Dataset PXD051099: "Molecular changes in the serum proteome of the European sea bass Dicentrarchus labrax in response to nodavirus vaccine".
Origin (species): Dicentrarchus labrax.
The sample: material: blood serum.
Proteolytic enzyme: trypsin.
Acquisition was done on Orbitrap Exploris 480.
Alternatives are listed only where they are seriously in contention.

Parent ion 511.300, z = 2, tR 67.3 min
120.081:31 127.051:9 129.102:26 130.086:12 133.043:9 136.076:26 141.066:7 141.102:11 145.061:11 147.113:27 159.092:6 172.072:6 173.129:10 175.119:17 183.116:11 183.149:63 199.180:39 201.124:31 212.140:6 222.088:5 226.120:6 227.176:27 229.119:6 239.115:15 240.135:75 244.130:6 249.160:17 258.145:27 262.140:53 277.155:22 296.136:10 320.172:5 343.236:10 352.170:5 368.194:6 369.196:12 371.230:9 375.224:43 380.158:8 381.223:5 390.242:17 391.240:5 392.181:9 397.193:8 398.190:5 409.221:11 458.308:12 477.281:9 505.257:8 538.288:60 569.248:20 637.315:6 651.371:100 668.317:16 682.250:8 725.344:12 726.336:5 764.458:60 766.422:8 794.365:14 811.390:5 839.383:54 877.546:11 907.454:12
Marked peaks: 147.11 (y1+ +K), 262.14 (y2+ +D), 375.22 (y3+ +L), 538.29 (y4+ +Y), 651.37 (y5+ +I), 764.46 (y6+ +I), 877.55 (y7+ +L), 145.06 (b2+ +GS), 258.15 (b3+ +L), 371.23 (b4+ +I), 129.10 (y1-H2O+), 130.09 (y1-NH3+), 244.13 (y2-H2O+), 127.05 (b2-H2O+), 240.14 (b3-H2O+), 343.24 (a4+), 173.13 (int SL-CO), 199.18 (int LI-CO), 201.12 (int SL), 227.18 (int LI), 229.12 (int LD), 249.16 (int IY-CO), 277.16 (int IY), 390.24 (int IIY), 392.18 (int YLD), 136.08 (immonium Y)
Best candidate: GSLIIYLDK
Posterior probability: 99%
Elemental formula: C48H80N10O14 | Calculated monoisotopic mass: 1020.5855 Da | Bonds covered: 7 of 8 | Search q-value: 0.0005 | Precursor neutral mass: 1020.585 Da | Order not fixed by the main ion series: G1-S2